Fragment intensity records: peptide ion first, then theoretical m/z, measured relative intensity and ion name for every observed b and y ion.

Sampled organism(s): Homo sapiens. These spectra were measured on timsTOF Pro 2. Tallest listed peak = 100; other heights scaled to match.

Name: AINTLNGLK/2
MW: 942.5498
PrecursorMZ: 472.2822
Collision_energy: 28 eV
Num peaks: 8
317.218 8 y3
400.219 10 b4
431.261 53 y4
544.345 18 y5
645.393 20 y6
759.436 100 y7
797.452 16 b8
872.520 13 y8

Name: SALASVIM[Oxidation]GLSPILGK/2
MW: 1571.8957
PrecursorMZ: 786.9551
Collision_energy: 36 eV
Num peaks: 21
272.160 99 b3
317.218 91 y3
343.198 66 b4
527.355 89 y5
529.298 54 b6
614.387 100 y6
642.382 61 b7
727.471 48 y7
784.493 90 y8
789.417 48 b8
846.439 38 b9
931.528 78 y9
959.523 26 b10
1044.612 97 y10
1046.555 66 b11
1143.608 26 b12
1143.681 35 y11
1230.713 36 y12
1256.692 40 b13
1301.750 84 y13
1369.776 12 b14

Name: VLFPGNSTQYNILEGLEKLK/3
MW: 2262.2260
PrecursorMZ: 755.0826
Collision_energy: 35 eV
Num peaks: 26
213.160 32 b2
344.224 37 y6(2+)
360.228 24 b3
388.292 31 y3
457.281 60 b4
465.287 27 y8(2+)
517.334 18 y4
628.345 21 b6
630.419 11 y5
660.382 29 y11(2+)
687.440 41 y6
774.935 36 y13(2+)
816.483 63 y7
818.451 22 y14(2+)
875.473 62 y15(2+)
903.983 46 y16(2+)
929.567 37 y8
944.484 39 b9
952.510 100 y17(2+)
1026.044 52 y18(2+)
1042.651 28 y9
1082.586 36 y19(2+)
1107.547 15 b10
1156.694 18 y10
1319.757 29 y11
1447.816 28 y12

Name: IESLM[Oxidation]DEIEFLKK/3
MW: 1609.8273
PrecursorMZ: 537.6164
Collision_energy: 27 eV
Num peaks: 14
243.134 53 b2
453.768 38 y7(2+)
535.360 29 y4
584.800 38 y9(2+)
641.342 51 y10(2+)
664.403 53 y5
684.858 100 y11(2+)
749.379 76 y12(2+)
777.487 37 y6
834.355 23 b7
906.529 30 y7
1021.556 6 y8
1076.482 18 b9
1168.592 29 y9

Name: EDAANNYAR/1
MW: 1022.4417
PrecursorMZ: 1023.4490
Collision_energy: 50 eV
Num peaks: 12
245.077 5 b2
316.114 6 b3
387.151 8 b4
409.219 4 y3
523.262 10 y4
615.237 1 b6
637.305 8 y5
708.342 3 y6
778.300 9 b7
779.379 100 y7
849.337 4 b8
894.406 23 y8

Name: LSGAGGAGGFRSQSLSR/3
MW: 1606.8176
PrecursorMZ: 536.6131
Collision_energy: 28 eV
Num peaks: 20
201.123 14 b2
258.145 8 b3
329.182 16 b4
386.203 8 b5
462.267 9 y4
514.262 7 b7
519.278 4 y9(2+)
547.789 28 y10(2+)
573.786 9 b13(2+)
583.307 13 y11(2+)
590.326 9 y5
611.818 17 y12(2+)
640.329 71 y13(2+)
675.847 40 y14(2+)
677.358 12 y6
704.358 85 y15(2+)
747.874 100 y16(2+)
1018.506 11 b12
1146.565 7 b13
1233.597 8 b14

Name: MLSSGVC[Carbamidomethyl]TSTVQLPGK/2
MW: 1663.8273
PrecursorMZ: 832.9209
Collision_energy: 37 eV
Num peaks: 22
245.132 51 b2
301.187 100 y3
414.271 37 y4
419.196 17 b4
476.217 25 b5
542.330 36 y5
575.286 15 b6
641.398 26 y6
735.316 7 b7
742.446 40 y7
829.478 18 y8
836.364 8 b8
923.396 20 b9
930.525 30 y9
1024.444 17 b10
1090.556 69 y10
1123.512 28 b11
1189.625 7 y11
1246.646 40 y12
1333.678 15 y13
1364.655 15 b13
1420.710 23 y14

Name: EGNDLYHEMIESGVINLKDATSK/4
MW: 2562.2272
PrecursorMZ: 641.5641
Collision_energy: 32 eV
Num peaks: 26
406.230 30 y4
416.141 16 b4
438.743 23 y8(2+)
495.285 27 y9(2+)
521.257 15 y5
529.225 15 b5
544.819 46 y10(2+)
573.330 24 y11(2+)
616.846 45 y12(2+)
649.352 28 y6
666.282 21 b11(2+)
681.367 100 y13(2+)
737.909 29 y14(2+)
762.436 37 y7
803.429 35 y15(2+)
844.385 40 b15(2+)
867.951 28 y16(2+)
876.479 23 y8
936.480 20 y17(2+)
958.390 9 b8
989.563 3 y9
1088.631 26 y10
1145.652 13 y11
1232.684 21 y12
1474.811 21 y14
1574.679 8 b14

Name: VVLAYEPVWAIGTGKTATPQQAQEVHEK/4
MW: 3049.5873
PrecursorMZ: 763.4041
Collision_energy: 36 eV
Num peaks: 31
276.155 28 y2
312.228 29 b3
383.265 33 b4
413.214 15 y3
512.283 24 y4
546.329 33 b5
548.773 26 y9(2+)
597.299 55 y10(2+)
641.325 34 y5
675.371 25 b6
683.341 21 y12(2+)
733.865 34 y13(2+)
769.384 5 y6
772.424 25 b7
797.913 42 y14(2+)
840.421 38 y7
871.492 15 b8
876.947 34 y16(2+)
878.985 38 b17(2+)
905.458 54 y17(2+)
962.000 100 y18(2+)
968.480 25 y8
997.519 36 y19(2+)
1042.065 5 b20(2+)
1057.572 25 b9
1090.558 58 y20(2+)
1140.093 34 y21(2+)
1188.619 51 y22(2+)
1193.591 31 y10
1253.140 34 y23(2+)
1334.672 24 y24(2+)

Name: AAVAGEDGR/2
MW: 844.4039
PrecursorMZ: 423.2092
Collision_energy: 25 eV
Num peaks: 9
232.140 7 y2
242.150 6 b3
313.187 7 b4
347.167 5 y3
476.210 9 y4
533.231 42 y5
604.269 100 y6
703.337 37 y7
774.374 5 y8

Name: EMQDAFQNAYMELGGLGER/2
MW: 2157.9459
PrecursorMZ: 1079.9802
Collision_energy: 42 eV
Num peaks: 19
361.183 69 y3
389.149 100 b3
474.267 95 y4
504.176 53 b4
531.289 87 y5
575.213 42 b5
588.310 41 y6
701.394 58 y7
722.281 13 b6
830.437 78 y8
850.340 25 b7
961.477 69 y9
964.383 48 b8
1035.420 40 b9
1124.541 54 y10
1195.578 76 y11
1198.483 46 b10
1309.620 35 y12
1329.524 87 b11

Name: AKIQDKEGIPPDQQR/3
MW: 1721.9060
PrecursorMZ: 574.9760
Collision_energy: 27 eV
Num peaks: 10
200.139 82 b2
370.688 100 y6(2+)
431.236 33 y3
492.280 48 b9(2+)
641.823 24 y11(2+)
643.316 69 y5
705.852 82 y12(2+)
740.369 41 y6
762.394 60 y13(2+)
983.552 25 b9